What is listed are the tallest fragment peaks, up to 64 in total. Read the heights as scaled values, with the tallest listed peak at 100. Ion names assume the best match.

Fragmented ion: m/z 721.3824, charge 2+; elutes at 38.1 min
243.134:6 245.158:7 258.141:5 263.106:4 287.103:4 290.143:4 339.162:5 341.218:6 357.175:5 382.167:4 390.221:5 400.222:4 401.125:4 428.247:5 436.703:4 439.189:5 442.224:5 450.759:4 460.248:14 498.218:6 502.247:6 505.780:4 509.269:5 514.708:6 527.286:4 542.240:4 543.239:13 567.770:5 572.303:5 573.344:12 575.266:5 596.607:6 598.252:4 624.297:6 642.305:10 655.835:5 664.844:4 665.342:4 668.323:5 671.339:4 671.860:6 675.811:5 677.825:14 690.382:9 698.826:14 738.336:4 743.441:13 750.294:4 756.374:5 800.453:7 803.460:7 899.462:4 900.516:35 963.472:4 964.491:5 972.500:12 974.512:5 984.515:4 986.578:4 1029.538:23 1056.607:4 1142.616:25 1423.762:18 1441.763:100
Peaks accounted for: 1441.763: precursor; 1142.616: y_12; 1029.538: y_11; 460.248: y_4; 743.441: y_7; 573.344: y_5; 972.500: y_10; 642.305: b_7; 800.453: y_8; 624.297: b_7-H2O; 341.218: internal GGLI; 964.491: b_11-H2O; 509.269: b_6-H2O; 357.175: internal GELG; 655.835: y_14-H2O++; 665.342: y_14++ isotope; 290.143: y_2; 527.286: b_6; 738.336: b_9-H2O; 664.844: y_14++
Top candidate: IGELGGDGGLIAVDR - 99%
Chemical formula: C61H104N18O22 | Monoisotopic mass: 1440.7573 Da | Mass error: -4.9 ppm | Explained intensity: 49% | Source protein: Isoaspartyl peptidase (CCNA_00612, A0A0H3C7D4) | Position in protein: 252-266 | Protein's organism: Caulobacter vibrioides | Order taken from the database: G2-E3, G9-L10, A12-V13, D14-R15
Likely interfering peptide: AADEGVPISVITDR [z=2] - 543.239: b_6; 690.382: y_6; 803.460: y_7; 900.516: y_8; 1056.607: y_10

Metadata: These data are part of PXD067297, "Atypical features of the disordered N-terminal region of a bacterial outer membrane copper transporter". Derived from Caulobacter vibrioides NA1000. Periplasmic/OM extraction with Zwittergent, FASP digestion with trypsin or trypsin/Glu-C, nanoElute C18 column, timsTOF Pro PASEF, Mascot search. The peptides result from digestion with trypsin. The spectra were recorded on timsTOF Pro.